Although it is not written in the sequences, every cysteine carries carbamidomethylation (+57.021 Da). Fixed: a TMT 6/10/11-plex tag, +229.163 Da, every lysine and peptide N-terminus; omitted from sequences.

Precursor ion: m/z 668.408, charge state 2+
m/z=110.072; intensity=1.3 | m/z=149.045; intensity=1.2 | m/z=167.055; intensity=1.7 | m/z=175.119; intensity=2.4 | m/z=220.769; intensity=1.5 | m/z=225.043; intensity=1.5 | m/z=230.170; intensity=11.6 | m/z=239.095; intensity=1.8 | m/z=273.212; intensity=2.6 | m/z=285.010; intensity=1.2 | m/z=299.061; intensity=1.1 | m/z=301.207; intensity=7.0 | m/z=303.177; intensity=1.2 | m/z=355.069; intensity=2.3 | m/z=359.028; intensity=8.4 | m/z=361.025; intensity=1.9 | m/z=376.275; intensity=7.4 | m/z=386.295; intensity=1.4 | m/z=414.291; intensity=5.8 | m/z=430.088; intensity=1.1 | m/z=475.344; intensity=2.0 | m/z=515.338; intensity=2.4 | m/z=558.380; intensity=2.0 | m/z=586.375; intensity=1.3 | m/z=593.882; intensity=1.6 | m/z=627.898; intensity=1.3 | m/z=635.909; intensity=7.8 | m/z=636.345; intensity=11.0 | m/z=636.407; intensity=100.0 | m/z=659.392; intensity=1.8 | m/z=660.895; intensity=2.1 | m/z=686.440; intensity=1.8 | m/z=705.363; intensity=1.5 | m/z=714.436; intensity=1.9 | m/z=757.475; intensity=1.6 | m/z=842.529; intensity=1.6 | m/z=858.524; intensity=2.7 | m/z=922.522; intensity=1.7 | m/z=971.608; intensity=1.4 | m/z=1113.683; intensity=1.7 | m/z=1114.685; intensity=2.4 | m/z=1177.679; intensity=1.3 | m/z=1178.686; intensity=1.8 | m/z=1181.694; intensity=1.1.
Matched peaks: 376.275: y1, 475.344: y2, 922.522: y6, 301.207: b1, 414.291: b2, 515.338: b3, 586.375: b4, 714.436: b5, 757.475: y5-CH4SO, 858.524: y6-CH4SO, 971.608: y7-CH4SO, 273.212: a1, 386.295: a2, 558.380: a4, 686.440: a5, 636.407: precursor-CH4SO++, 230.170: whole tag
Peptide matches:
#1 AITAQM(ox)VK (prob. 0.99)
Modifications: oxidation on M6
Elemental formula: C53[13C]8H108N12[15N]2O16S
Share of listed intensity explained: 70%
Bond coverage: 7 of 7
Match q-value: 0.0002
Source protein: Elongation factor Ts (tsf, A0A6P1ZKE4)
Protein positions: 2-9
Organism: Oceanidesulfovibrio marinus
Neutral mass: 1334.801 Da
Stretches of unproven order: none

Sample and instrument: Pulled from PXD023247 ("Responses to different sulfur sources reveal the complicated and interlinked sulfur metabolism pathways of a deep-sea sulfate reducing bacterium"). Taxonomy: Oceanidesulfovibrio marinus. Sample conditions: run type: fraction series; strain: CS1; material: cells. The digesting enzyme was trypsin. The fragmentation method was HCD, and the measurements were made on Q Exactive Plus.